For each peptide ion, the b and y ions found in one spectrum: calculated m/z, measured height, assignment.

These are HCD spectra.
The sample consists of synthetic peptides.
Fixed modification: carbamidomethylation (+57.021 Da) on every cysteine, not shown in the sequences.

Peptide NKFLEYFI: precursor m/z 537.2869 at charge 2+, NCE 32
BEGIN PEAKS
* {"mz": 942.472, "i": 193} b7+
* {"mz": 795.404, "i": 893} b6+
* {"mz": 632.340, "i": 597} b5+
* {"mz": 571.276, "i": 12} y4+
* {"mz": 503.298, "i": 203} b4+
* {"mz": 442.234, "i": 12} y3+
* {"mz": 390.214, "i": 503} b3+
* {"mz": 316.674, "i": 33} b5++
* {"mz": 279.170, "i": 907} y2+
* {"mz": 243.145, "i": 283} b2+
* {"mz": 132.102, "i": 1000} y1+
END PEAKS

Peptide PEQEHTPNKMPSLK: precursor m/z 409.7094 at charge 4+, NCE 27
BEGIN PEAKS
* {"mz": 933.406, "i": 31} b8+
* {"mz": 722.310, "i": 86} b6+
* {"mz": 621.263, "i": 40} b5+
* {"mz": 575.322, "i": 91} y5+
* {"mz": 531.254, "i": 193} b9++
* {"mz": 508.284, "i": 115} y9++
* {"mz": 484.204, "i": 36} b4+
* {"mz": 467.207, "i": 45} b8++
* {"mz": 457.760, "i": 111} y8++
* {"mz": 444.282, "i": 1000} y4+
* {"mz": 398.185, "i": 43} b10+++
* {"mz": 361.659, "i": 123} b6++
* {"mz": 347.229, "i": 96} y3+
* {"mz": 311.135, "i": 108} b5++
* {"mz": 288.165, "i": 42} y5++
* {"mz": 260.197, "i": 109} y2+
* {"mz": 227.103, "i": 41} b2+
* {"mz": 222.644, "i": 241} y4++
* {"mz": 147.113, "i": 184} y1+
END PEAKS

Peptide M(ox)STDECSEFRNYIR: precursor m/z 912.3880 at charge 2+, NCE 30
BEGIN PEAKS
* {"mz": 1649.657, "i": 32} b13+
* {"mz": 868.479, "i": 35} y6+
* {"mz": 838.870, "i": 31} y13++
* {"mz": 795.354, "i": 51} y12++
* {"mz": 744.830, "i": 38} y11++
* {"mz": 687.317, "i": 1000} y10++
* {"mz": 622.796, "i": 256} y9++
* {"mz": 565.309, "i": 46} y4+
* {"mz": 235.075, "i": 24} b2+
* {"mz": 175.119, "i": 285} y1+
END PEAKS

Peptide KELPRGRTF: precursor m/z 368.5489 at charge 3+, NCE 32
BEGIN PEAKS
* {"mz": 733.410, "i": 13} y6+
* {"mz": 488.272, "i": 1000} y8++
* {"mz": 480.257, "i": 105} y4+
* {"mz": 468.282, "i": 8} b4+
* {"mz": 423.751, "i": 356} y7++
* {"mz": 423.235, "i": 6} y3+
* {"mz": 367.209, "i": 120} y6++
* {"mz": 341.206, "i": 14} b6++
* {"mz": 267.134, "i": 24} y2+
* {"mz": 258.145, "i": 5} b2+
* {"mz": 166.086, "i": 47} y1+
END PEAKS

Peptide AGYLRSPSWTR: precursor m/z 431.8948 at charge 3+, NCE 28
BEGIN PEAKS
* {"mz": 832.431, "i": 6} b8+
* {"mz": 733.363, "i": 29} y6+
* {"mz": 648.346, "i": 17} b6+
* {"mz": 646.331, "i": 30} y5+
* {"mz": 611.820, "i": 1000} y10++
* {"mz": 583.309, "i": 529} y9++
* {"mz": 561.314, "i": 11} b5+
* {"mz": 560.283, "i": 3} b10++
* {"mz": 549.278, "i": 50} y4+
* {"mz": 501.778, "i": 419} y8++
* {"mz": 462.246, "i": 67} y3+
* {"mz": 445.236, "i": 115} y7++
* {"mz": 416.719, "i": 2} b8++
* {"mz": 373.203, "i": 4} b7++
* {"mz": 324.677, "i": 3} b6++
* {"mz": 323.669, "i": 16} y5++
* {"mz": 292.129, "i": 18} b3+
* {"mz": 281.161, "i": 4} b5++
* {"mz": 276.167, "i": 29} y2+
* {"mz": 231.627, "i": 4} y3++
* {"mz": 175.119, "i": 29} y1+
* {"mz": 129.066, "i": 65} b2+
END PEAKS

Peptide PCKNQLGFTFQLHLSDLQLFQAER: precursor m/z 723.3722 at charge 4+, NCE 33
BEGIN PEAKS
* {"mz": 1456.754, "i": 54} y12+
* {"mz": 1319.695, "i": 101} y11+
* {"mz": 1206.611, "i": 198} y10+
* {"mz": 1121.078, "i": 69} b19++
* {"mz": 1119.579, "i": 53} y9+
* {"mz": 1075.555, "i": 135} y18++
* {"mz": 1064.536, "i": 273} b18++
* {"mz": 1047.044, "i": 60} y17++
* {"mz": 1046.509, "i": 26} b9+
* {"mz": 1004.552, "i": 58} y8+
* {"mz": 1000.507, "i": 221} b17++
* {"mz": 973.510, "i": 64} y16++
* {"mz": 945.461, "i": 123} b8+
* {"mz": 943.965, "i": 286} b16++
* {"mz": 931.810, "i": 32} y23+++
* {"mz": 922.986, "i": 61} y15++
* {"mz": 891.468, "i": 156} y7+
* {"mz": 886.451, "i": 45} b15++
* {"mz": 849.452, "i": 40} y14++
* {"mz": 842.935, "i": 60} b14++
* {"mz": 798.393, "i": 40} b7+
* {"mz": 786.393, "i": 78} b13++
* {"mz": 785.423, "i": 43} y13++
* {"mz": 763.410, "i": 593} y6+
* {"mz": 741.371, "i": 81} b6+
* {"mz": 728.881, "i": 65} y12++
* {"mz": 717.864, "i": 32} b12++
* {"mz": 710.026, "i": 81} b18+++
* {"mz": 667.340, "i": 68} b17+++
* {"mz": 661.322, "i": 56} b11++
* {"mz": 650.326, "i": 1000} y5+
* {"mz": 629.645, "i": 253} b16+++
* {"mz": 628.287, "i": 62} b5+
* {"mz": 597.292, "i": 23} b10++
* {"mz": 591.303, "i": 23} b15+++
* {"mz": 562.292, "i": 47} b14+++
* {"mz": 524.598, "i": 88} b13+++
* {"mz": 523.758, "i": 26} b9++
* {"mz": 503.257, "i": 606} y4+
* {"mz": 500.229, "i": 51} b4+
* {"mz": 473.234, "i": 34} b8++
* {"mz": 399.700, "i": 27} b7++
* {"mz": 386.186, "i": 66} b3+
* {"mz": 382.208, "i": 21} y6++
* {"mz": 375.199, "i": 348} y3+
* {"mz": 371.189, "i": 67} b6++
* {"mz": 325.666, "i": 98} y5++
* {"mz": 304.162, "i": 51} y2+
* {"mz": 258.091, "i": 79} b2+
* {"mz": 175.119, "i": 166} y1+
END PEAKS

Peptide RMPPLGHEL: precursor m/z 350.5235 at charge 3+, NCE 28
BEGIN PEAKS
* {"mz": 665.362, "i": 89} y6+
* {"mz": 568.309, "i": 91} y5+
* {"mz": 455.225, "i": 188} y4+
* {"mz": 398.203, "i": 65} y3+
* {"mz": 385.202, "i": 72} b3+
* {"mz": 288.149, "i": 1000} b2+
* {"mz": 144.578, "i": 26} b2++
* {"mz": 132.102, "i": 236} y1+
END PEAKS

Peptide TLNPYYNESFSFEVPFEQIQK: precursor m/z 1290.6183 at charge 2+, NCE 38
BEGIN PEAKS
* {"mz": 1585.790, "i": 31} y13+
* {"mz": 1498.758, "i": 19} y12+
* {"mz": 1351.689, "i": 59} y11+
* {"mz": 1117.589, "i": 41} y9+
* {"mz": 988.546, "i": 118} y8+
* {"mz": 889.478, "i": 1000} y7+
* {"mz": 792.425, "i": 51} y6+
* {"mz": 645.357, "i": 143} y5+
* {"mz": 589.298, "i": 17} b5+
* {"mz": 516.314, "i": 162} y4+
* {"mz": 426.235, "i": 26} b4+
* {"mz": 388.255, "i": 148} y3+
* {"mz": 329.182, "i": 80} b3+
* {"mz": 275.171, "i": 131} y2+
* {"mz": 147.113, "i": 46} y1+
END PEAKS

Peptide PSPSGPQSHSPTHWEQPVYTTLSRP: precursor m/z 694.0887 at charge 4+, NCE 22
BEGIN PEAKS
* {"mz": 1050.482, "i": 60} b19++
* {"mz": 1033.568, "i": 187} y9+
* {"mz": 968.950, "i": 178} b18++
* {"mz": 906.457, "i": 26} y15++
* {"mz": 892.765, "i": 169} y24+++
* {"mz": 886.761, "i": 141} b24+++
* {"mz": 870.890, "i": 327} b16++
* {"mz": 863.754, "i": 1000} y23+++
* {"mz": 837.446, "i": 582} y7+
* {"mz": 831.403, "i": 27} y22+++
* {"mz": 806.861, "i": 88} b15++
* {"mz": 768.022, "i": 19} b21+++
* {"mz": 738.878, "i": 22} y12++
* {"mz": 734.340, "i": 52} b20+++
* {"mz": 700.657, "i": 177} b19+++
* {"mz": 674.383, "i": 311} y6+
* {"mz": 649.300, "i": 122} b13++
* {"mz": 646.303, "i": 543} b18+++
* {"mz": 613.280, "i": 165} b17+++
* {"mz": 580.929, "i": 476} b16+++
* {"mz": 573.336, "i": 161} y5+
* {"mz": 538.243, "i": 81} b15+++
* {"mz": 517.287, "i": 254} y9++
* {"mz": 481.720, "i": 28} b10++
* {"mz": 472.288, "i": 137} y4+
* {"mz": 438.204, "i": 19} b9++
* {"mz": 419.227, "i": 84} y7++
* {"mz": 359.204, "i": 112} y3+
* {"mz": 337.695, "i": 28} y6++
* {"mz": 272.172, "i": 17} y2+
* {"mz": 185.092, "i": 461} b2+
* {"mz": 116.071, "i": 78} y1+
END PEAKS

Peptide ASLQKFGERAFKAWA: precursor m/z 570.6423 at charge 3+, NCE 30
BEGIN PEAKS
* {"mz": 1035.537, "i": 204} y9+
* {"mz": 819.941, "i": 212} y14++
* {"mz": 776.425, "i": 535} y13++
* {"mz": 732.404, "i": 188} b7+
* {"mz": 719.883, "i": 828} y12++
* {"mz": 717.896, "i": 671} b13++
* {"mz": 682.378, "i": 665} b12++
* {"mz": 655.854, "i": 1000} y11++
* {"mz": 591.806, "i": 627} y10++
* {"mz": 518.272, "i": 691} y9++
* {"mz": 347.171, "i": 127} y3+
* {"mz": 276.134, "i": 480} y2+
* {"mz": 159.094, "i": 412} Imm-W
* {"mz": 159.076, "i": 304} b2+
END PEAKS

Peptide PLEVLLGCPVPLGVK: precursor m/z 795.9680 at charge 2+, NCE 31
BEGIN PEAKS
* {"mz": 1493.876, "i": 11} y14+
* {"mz": 1380.792, "i": 146} y13+
* {"mz": 1251.749, "i": 160} y12+
* {"mz": 1152.681, "i": 433} y11+
* {"mz": 1078.597, "i": 52} b10+
* {"mz": 1039.597, "i": 579} y10+
* {"mz": 926.513, "i": 945} y9+
* {"mz": 882.475, "i": 62} b8+
* {"mz": 869.491, "i": 179} y8+
* {"mz": 722.445, "i": 26} b7+
* {"mz": 709.461, "i": 373} y7+
* {"mz": 665.423, "i": 139} b6+
* {"mz": 612.408, "i": 16} y6+
* {"mz": 552.339, "i": 367} b5+
* {"mz": 513.340, "i": 1000} y5+
* {"mz": 439.255, "i": 679} b4+
* {"mz": 416.287, "i": 30} y4+
* {"mz": 340.187, "i": 865} b3+
* {"mz": 303.203, "i": 124} y3+
* {"mz": 246.181, "i": 11} y2+
* {"mz": 211.144, "i": 404} b2+
* {"mz": 147.113, "i": 53} y1+
END PEAKS

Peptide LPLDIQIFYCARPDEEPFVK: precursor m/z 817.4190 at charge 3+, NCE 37
BEGIN PEAKS
* {"mz": 1770.852, "i": 80} y14+
* {"mz": 1657.768, "i": 257} y13+
* {"mz": 1510.699, "i": 199} y12+
* {"mz": 1347.636, "i": 176} y11+
* {"mz": 1187.605, "i": 68} y10+
* {"mz": 1120.556, "i": 54} y18++
* {"mz": 1064.014, "i": 120} y17++
* {"mz": 1006.501, "i": 96} y16++
* {"mz": 960.467, "i": 166} y8+
* {"mz": 949.959, "i": 181} y15++
* {"mz": 916.456, "i": 42} b15++
* {"mz": 885.930, "i": 143} y14++
* {"mz": 829.388, "i": 187} y13++
* {"mz": 755.853, "i": 85} y12++
* {"mz": 748.388, "i": 92} y6+
* {"mz": 680.398, "i": 173} b6+
* {"mz": 674.322, "i": 54} y11++
* {"mz": 619.345, "i": 45} y5+
* {"mz": 552.339, "i": 80} b5+
* {"mz": 490.302, "i": 697} y4+
* {"mz": 439.255, "i": 806} b4+
* {"mz": 393.250, "i": 119} y3+
* {"mz": 324.228, "i": 92} b3+
* {"mz": 246.181, "i": 646} y2+
* {"mz": 211.144, "i": 1000} b2+
* {"mz": 197.128, "i": 87} y3++
* {"mz": 147.113, "i": 708} y1+
END PEAKS

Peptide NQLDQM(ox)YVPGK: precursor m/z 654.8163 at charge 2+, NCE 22
BEGIN PEAKS
* {"mz": 1162.520, "i": 2} b10+
* {"mz": 1105.498, "i": 8} b9+
* {"mz": 1066.524, "i": 186} y9+
* {"mz": 1008.445, "i": 302} b8+
* {"mz": 953.440, "i": 132} y8+
* {"mz": 909.377, "i": 39} b7+
* {"mz": 838.413, "i": 33} y7+
* {"mz": 746.314, "i": 15} b6+
* {"mz": 710.354, "i": 21} y6+
* {"mz": 599.278, "i": 15} b5+
* {"mz": 597.795, "i": 18} y10++
* {"mz": 563.319, "i": 17} y5+
* {"mz": 533.766, "i": 7} y9++
* {"mz": 471.220, "i": 21} b4+
* {"mz": 400.255, "i": 47} y4+
* {"mz": 356.193, "i": 66} b3+
* {"mz": 301.187, "i": 1000} y3+
* {"mz": 243.109, "i": 197} b2+
* {"mz": 204.134, "i": 31} y2+
* {"mz": 147.113, "i": 17} y1+
END PEAKS